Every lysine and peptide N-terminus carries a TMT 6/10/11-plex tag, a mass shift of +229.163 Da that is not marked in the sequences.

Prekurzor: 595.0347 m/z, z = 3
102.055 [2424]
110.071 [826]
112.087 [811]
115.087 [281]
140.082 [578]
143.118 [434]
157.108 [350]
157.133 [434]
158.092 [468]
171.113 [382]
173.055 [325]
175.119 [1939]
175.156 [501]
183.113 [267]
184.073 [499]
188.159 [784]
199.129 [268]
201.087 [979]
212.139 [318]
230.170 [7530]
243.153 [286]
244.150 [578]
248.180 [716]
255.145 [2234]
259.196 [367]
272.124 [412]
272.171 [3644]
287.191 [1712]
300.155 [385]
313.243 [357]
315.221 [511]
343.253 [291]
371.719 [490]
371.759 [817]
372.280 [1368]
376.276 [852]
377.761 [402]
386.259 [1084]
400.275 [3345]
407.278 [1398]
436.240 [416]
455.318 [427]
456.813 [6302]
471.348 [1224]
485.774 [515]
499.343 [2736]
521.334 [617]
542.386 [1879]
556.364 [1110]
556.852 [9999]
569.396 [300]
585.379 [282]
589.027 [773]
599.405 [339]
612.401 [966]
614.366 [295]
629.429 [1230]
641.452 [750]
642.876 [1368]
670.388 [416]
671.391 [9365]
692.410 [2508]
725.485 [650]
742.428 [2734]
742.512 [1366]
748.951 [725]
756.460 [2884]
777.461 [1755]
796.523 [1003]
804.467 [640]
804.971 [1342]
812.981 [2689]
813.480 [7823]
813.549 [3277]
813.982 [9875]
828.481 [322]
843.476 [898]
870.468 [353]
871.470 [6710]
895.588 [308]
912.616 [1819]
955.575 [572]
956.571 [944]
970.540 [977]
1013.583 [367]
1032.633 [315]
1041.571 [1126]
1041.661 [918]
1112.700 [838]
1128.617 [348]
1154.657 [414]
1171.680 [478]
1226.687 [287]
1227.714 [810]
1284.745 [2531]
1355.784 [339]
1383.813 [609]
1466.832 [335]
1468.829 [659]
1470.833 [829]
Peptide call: GIVGDAEVALKPR (confidence 99%)
Chemical formula: C74[13C]8H141N19[15N]2O22 | Backbone bonds with an ion: 12 of 12 | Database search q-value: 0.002 | Organism: Plasmodium falciparum
Peak labels: 102.055 (imm(E)); 112.087 (imm(R-NH3)); 143.118 (internal VA-CO); 157.108 (y1-H2O); 158.092 (y1-NH3); 171.113 (internal VA); 173.055 (internal GD); 175.119 (y1); 201.087 (internal AE); 230.170 (whole tag); 255.145 (y2-NH3); 259.196 (a1); 272.124 (internal VGD); 272.171 (y2); 287.191 (b1); 300.155 (internal AEV); 315.221 (y3^2); 371.759 (y4^2); 372.280 (a2); 400.275 (b2); 407.278 (y5^2); 455.318 (internal KP); 456.813 (y6^2); 471.348 (a3); 499.343 (b3); 521.334 (y7^2); 542.386 (internal ALK); 556.364 (b4); 556.852 (y8^2); 589.027 (p-H2O^3); 612.401 (y3-NH3); 614.366 (y9^2); 629.429 (y3); 641.452 (internal VALK); 642.876 (y10^2); 671.391 (b5); 692.410 (y11^2); 725.485 (y4-NH3); 742.428 (b6); 742.512 (y4); 748.951 (y12^2); 756.460 (b11^2); 796.523 (y5-NH3); 813.549 (y5); 843.476 (a7); 871.470 (b7); 895.588 (y6-NH3); 912.616 (y6); 970.540 (b8); 1013.583 (a9); 1041.571 (b9); 1041.661 (y7); 1112.700 (y8); 1154.657 (b10); 1227.714 (y9); 1284.745 (y10); 1383.813 (y11)

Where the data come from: Source species: Plasmodium falciparum. Sample conditions: material: schizont-infected erythrocytes; genotype: PfAIP-2xFKBP-GFP with mCherry-FRB-BirA* ligase; extract: streptavidin enrichment of biotinylated proteins; method: TMT labelling, nanoLC-MS/MS Q Exactive Plus, positive DDA; mixed samples: rapalog-treated and untreated. Enzyme used for proteolysis: trypsin.